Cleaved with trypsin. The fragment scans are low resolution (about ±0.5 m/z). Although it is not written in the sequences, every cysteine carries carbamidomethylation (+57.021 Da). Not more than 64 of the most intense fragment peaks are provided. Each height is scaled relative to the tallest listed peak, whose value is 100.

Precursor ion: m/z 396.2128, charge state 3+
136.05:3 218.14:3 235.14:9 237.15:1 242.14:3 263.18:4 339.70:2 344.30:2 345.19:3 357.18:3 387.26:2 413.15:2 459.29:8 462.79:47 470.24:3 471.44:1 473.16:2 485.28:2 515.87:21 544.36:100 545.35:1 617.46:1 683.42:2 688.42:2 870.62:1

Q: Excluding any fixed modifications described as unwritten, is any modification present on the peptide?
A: Yes, the peptide is modified: a heavy SILAC label on R10.

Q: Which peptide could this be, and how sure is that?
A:
#1 VYVHAFLDGR[Label:13C(6)15N(4)]: 0.99

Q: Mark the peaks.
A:
- y(2), 242.14
- y(3), 357.18
- y(4), 470.24
- y(6), 688.42
- y(7)²⁺, 413.15
- y(8)²⁺, 462.79
- y(9)²⁺, 544.36
- b(2), 263.18
- a(2), 235.14
- imm(Y), 136.05

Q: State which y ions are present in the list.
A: y2, y3, y4, y6, y7, y8 and y9.

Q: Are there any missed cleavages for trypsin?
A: Zero missed sites.

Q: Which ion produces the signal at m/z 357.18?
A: m/z 357.18 represents y(3), namely the last 3 residues (DGR), charge 1+.

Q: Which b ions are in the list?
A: b2.